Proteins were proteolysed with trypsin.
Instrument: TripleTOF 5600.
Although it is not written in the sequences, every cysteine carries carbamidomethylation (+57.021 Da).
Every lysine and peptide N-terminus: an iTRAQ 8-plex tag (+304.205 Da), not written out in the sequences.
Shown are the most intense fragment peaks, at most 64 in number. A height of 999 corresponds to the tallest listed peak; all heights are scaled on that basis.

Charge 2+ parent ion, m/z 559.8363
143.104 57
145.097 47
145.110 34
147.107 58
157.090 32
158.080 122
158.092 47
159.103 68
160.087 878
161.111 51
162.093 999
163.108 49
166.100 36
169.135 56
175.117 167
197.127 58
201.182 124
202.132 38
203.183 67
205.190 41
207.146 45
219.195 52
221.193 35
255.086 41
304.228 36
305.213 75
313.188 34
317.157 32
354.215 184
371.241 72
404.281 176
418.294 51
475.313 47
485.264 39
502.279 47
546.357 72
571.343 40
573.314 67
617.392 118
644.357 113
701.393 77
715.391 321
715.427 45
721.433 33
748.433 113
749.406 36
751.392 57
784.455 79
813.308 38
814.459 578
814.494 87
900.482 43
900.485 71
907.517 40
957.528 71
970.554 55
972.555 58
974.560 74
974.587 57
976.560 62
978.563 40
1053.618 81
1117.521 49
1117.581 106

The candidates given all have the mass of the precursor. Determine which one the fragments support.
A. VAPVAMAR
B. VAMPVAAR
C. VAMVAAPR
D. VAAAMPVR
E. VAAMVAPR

D (VAAAMPVR).

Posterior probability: 99%
Ion assignments:
mz,ion
158.09,y1-NH3
175.12,y1
305.21,intact tag
354.22,y3-NH3
371.24,y3
404.28,b1
475.31,b2
502.28,y4
546.36,b3
573.31,y5
617.39,b4
644.36,y6
715.39,y7
748.43,b5